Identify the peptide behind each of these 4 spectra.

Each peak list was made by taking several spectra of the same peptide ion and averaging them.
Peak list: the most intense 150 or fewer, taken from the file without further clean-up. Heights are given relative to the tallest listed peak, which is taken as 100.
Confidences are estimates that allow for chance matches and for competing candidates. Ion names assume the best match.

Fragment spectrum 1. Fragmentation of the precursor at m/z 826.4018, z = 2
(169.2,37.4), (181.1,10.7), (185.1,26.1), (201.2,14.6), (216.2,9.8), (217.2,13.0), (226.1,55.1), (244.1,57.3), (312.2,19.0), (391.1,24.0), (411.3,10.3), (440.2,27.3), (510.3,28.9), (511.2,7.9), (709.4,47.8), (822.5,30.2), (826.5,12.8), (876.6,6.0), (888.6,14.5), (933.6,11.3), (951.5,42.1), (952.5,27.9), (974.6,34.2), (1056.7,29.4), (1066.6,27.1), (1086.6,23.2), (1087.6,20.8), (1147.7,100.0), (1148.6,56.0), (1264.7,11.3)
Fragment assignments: 510.3 is y4, 709.4 is y6 +AQ, 822.5 is y7 +I, 951.5 is y8 +E, 1147.7 is y10 +PV, 244.1 is b2 +EN, 391.1 is b3 +F, 933.6 is y8-H2O, 226.1 is b2-H2O, 216.2 is a2, 511.2 is y4 isotope, 952.5 is y8 isotope, 1148.6 is y10 isotope
Matches:
1. ENFNPVEIAQAYEK, probability 99%

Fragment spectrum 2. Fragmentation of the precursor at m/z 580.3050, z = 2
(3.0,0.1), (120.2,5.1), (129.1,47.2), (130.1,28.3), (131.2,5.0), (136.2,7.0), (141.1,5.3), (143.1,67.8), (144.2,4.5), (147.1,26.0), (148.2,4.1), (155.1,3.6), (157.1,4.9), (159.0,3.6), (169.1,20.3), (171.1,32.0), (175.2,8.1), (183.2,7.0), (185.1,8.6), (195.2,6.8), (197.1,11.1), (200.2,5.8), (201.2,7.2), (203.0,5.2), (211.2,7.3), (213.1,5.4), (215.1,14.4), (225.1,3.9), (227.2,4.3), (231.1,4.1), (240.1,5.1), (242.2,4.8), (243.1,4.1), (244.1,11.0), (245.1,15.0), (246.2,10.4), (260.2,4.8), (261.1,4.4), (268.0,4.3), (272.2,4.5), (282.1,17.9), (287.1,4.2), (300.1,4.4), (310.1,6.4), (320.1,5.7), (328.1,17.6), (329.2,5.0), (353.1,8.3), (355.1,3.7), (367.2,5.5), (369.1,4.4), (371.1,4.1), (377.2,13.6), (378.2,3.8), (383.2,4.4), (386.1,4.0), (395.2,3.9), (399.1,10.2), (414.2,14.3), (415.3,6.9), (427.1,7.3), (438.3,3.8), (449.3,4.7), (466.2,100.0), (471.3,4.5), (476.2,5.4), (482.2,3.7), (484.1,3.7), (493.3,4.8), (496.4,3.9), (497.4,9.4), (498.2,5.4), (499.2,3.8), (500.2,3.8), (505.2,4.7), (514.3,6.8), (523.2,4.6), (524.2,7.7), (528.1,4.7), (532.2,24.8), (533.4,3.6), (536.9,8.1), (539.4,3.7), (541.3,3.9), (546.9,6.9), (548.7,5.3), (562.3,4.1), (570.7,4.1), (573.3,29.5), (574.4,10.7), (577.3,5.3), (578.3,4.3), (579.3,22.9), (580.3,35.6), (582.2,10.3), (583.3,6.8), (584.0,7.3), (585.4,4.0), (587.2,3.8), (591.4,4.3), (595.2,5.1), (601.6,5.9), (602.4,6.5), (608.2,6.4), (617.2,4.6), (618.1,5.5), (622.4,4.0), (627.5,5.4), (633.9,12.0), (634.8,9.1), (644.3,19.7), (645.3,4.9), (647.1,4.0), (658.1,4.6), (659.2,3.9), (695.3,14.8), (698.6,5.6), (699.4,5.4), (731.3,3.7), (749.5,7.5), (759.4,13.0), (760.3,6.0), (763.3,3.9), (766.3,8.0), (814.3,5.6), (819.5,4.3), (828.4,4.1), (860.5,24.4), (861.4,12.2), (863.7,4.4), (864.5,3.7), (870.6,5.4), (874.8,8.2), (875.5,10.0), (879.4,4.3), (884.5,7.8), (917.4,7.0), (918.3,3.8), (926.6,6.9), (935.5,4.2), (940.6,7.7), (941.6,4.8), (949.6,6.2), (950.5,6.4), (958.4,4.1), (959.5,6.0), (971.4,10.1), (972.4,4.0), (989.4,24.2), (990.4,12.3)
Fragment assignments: 147.1 is y1 +K, 377.2 is y3 +MV, 476.2 is y4 +V, 573.3 is y5 +P, 644.3 is y6 +A, 759.4 is y7 +D, 860.5 is y8 +T, 989.4 is y9 +E, 171.1 is b2 +AV, 300.1 is b3 +E, 587.2 is b6 +TDA, 129.1 is y1-H2O, 282.1 is b3-H2O, 383.2 is b4-H2O, 143.1 is a2, 272.2 is a3, 378.2 is y3 isotope, 574.4 is y5 isotope, 645.3 is y6 isotope, 760.3 is y7 isotope, 861.4 is y8 isotope, 990.4 is y9 isotope
Matches:
1. AVETDAPVMVK, probability 99%

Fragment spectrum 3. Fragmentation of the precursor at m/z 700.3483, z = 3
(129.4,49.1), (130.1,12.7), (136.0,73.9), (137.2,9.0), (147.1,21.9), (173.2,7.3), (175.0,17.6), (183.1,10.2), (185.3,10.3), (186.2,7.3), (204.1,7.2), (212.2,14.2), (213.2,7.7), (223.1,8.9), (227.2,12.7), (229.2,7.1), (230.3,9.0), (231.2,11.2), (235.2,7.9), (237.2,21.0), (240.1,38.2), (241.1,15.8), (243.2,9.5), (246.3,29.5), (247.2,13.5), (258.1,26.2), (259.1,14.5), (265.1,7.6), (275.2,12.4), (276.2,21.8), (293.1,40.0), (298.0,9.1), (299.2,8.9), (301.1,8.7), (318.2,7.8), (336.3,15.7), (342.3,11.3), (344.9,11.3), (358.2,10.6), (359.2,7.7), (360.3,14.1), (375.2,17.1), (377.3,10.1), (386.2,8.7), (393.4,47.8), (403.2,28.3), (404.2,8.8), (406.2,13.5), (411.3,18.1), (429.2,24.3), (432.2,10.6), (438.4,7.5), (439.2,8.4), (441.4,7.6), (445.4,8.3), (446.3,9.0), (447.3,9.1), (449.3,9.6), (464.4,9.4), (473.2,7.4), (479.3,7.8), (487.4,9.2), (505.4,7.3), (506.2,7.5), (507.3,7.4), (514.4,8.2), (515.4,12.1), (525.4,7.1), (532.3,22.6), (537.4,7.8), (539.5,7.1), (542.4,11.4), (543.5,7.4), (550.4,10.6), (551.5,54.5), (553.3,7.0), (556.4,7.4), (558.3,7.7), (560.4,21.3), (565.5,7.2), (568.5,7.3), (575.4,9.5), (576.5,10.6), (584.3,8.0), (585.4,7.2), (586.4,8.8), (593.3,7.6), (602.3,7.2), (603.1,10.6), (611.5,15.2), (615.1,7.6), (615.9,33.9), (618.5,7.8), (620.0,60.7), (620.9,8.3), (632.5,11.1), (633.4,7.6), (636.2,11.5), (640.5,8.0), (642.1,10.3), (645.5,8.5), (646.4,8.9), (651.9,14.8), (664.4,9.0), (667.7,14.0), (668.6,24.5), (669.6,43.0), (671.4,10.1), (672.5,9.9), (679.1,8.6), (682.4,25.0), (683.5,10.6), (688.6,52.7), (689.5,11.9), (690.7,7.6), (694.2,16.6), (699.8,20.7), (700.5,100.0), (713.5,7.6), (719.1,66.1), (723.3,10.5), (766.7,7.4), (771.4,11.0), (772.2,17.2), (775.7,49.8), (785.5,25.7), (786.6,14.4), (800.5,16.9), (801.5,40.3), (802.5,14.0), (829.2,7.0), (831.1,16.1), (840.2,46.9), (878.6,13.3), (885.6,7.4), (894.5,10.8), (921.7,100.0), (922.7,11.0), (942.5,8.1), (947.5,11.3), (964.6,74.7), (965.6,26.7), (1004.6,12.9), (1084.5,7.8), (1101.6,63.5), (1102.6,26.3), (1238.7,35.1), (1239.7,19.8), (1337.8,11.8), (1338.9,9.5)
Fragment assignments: 246.3 is y2 +AR, 375.2 is y3 +E, 432.2 is y4 +G, 560.4 is y5 +Q, 688.6 is y6 +Q, 344.9 is y6 2+, 801.5 is y7 +I, 964.6 is y8 +Y, 1101.6 is y9 +H, 551.5 is y9 2+, 1238.7 is y10 +H, 620.0 is y10 2+, 1337.8 is y11 +V, 669.6 is y11 2+, 719.1 is y12 2+ +V, 775.7 is y13 2+ +I, 840.2 is y14 2+ +E, 921.7 is y15 2+ +Y, 550.4 is b4, 568.5 is b9 2+, 229.2 is y2-NH3, 671.4 is y6-NH3, 403.2 is b3-H2O, 532.3 is b4-H2O, 646.4 is b5-NH3, 136.0 is Imm-Y, 404.2 is b3-H2O isotope, 689.5 is y6 isotope, 802.5 is y7 isotope, 965.6 is y8 isotope, 1102.6 is y9 isotope, 1239.7 is y10 isotope, 1338.9 is y11 isotope
Matches:
1. EQYEIVVHHYIQQGEAR, probability 99%

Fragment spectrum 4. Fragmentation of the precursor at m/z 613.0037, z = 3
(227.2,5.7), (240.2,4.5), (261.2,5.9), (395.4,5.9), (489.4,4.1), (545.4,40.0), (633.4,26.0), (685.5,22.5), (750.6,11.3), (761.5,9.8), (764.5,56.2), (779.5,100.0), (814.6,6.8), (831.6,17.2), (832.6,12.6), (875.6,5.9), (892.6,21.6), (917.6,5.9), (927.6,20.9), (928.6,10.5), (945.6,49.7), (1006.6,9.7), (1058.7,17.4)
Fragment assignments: 545.4 is y5, 779.5 is y7 +FS, 892.6 is y8 +L, 1006.6 is y9 +N, 831.6 is b7, 945.6 is b8 +N, 1058.7 is b9 +L, 761.5 is y7-H2O, 875.6 is y8-NH3, 685.5 is b6-H2O, 814.6 is b7-NH3, 927.6 is b8-H2O, 917.6 is a8, 928.6 is b8-H2O isotope
Matches:
1. ELIHPIQNLFSGELAR, probability 90%

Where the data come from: The material is from Zea mays. The fragmentation method was HCD. Fragment tolerance: 0.5 m/z.